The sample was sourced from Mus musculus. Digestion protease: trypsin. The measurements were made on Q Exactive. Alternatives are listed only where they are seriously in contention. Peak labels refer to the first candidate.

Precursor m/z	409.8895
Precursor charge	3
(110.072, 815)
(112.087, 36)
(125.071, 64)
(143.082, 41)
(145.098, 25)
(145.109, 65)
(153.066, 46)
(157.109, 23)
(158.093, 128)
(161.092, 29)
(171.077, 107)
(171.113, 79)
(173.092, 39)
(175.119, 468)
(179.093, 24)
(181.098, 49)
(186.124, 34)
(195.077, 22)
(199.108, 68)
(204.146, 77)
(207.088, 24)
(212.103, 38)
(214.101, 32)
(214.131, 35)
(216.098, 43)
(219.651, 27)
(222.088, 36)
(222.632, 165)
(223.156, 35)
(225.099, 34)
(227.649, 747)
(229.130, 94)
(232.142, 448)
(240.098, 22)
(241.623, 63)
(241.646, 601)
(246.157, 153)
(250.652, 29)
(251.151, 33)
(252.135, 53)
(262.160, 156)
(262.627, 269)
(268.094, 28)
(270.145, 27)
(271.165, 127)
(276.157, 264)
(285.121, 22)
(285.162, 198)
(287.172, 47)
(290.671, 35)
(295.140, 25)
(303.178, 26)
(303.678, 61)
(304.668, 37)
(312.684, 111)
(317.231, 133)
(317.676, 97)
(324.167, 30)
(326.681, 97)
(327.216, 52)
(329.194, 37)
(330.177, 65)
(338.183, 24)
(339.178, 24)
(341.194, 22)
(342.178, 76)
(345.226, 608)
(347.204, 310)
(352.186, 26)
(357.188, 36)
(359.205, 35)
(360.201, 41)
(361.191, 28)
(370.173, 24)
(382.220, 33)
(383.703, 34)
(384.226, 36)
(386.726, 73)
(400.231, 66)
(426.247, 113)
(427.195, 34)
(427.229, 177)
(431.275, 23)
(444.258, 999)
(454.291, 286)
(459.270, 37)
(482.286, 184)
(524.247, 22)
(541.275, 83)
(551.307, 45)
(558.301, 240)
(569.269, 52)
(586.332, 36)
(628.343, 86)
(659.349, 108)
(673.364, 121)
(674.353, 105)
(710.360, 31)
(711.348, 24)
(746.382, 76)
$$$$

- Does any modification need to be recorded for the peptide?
  Yes, report an iTRAQ 4-plex tag on the N-terminus.

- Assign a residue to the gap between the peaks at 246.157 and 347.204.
  The match is threonine (T): gap 101.047, residue mass 101.048.

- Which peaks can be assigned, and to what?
  175.119 → y1 +R
246.157 → y2 +A
347.204 → y3 +T
444.258 → y4 +P
222.632 → y4++
558.301 → y5 +N
659.349 → y6 +T
330.177 → y6++
746.382 → y7 +S
232.142 → b1 +[iTRAQ4plex]-S
345.226 → b2 +L
482.286 → b3 +H
241.646 → b3++
285.162 → b4++ +S
157.109 → y1-H2O
158.093 → y1-NH3
229.130 → y2-NH3
329.194 → y3-H2O
426.247 → y4-H2O
427.229 → y4-NH3
541.275 → y5-NH3
327.216 → b2-H2O
551.307 → b4-H2O
276.157 → b4-H2O++
326.681 → b5-H2O++
383.703 → b6-H2O++
204.146 → a1
317.231 → a2
454.291 → a3
145.098 → int(TA-CO)
171.113 → int(PT-CO)
173.092 → int(TA)
181.098 → int(PT-H2O)
199.108 → int(PT)
207.088 → int(HS-H2O)
212.103 → int(NP)
216.098 → int(TN)
223.156 → int(LH-CO)
225.099 → int(HS)
251.151 → int(LH)
252.135 → int(PTA-H2O)
270.145 → int(PTA)
338.183 → int(LHS)
110.072 → imm(H)
112.087 → imm(R-NH3)
145.109 → tag ion

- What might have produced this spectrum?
  [iTRAQ4plex]-SLHSTNPTAR (0.99)

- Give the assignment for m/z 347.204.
  That's y3 at m/z 347.204, in other words the last 3 residues (TAR), charge 1+.

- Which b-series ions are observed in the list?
  b1, b2, b3 and b4.

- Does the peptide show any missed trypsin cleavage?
  None.

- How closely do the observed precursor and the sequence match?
  The calculated value is m/z 409.8903, and the resulting error is -1.8 ppm.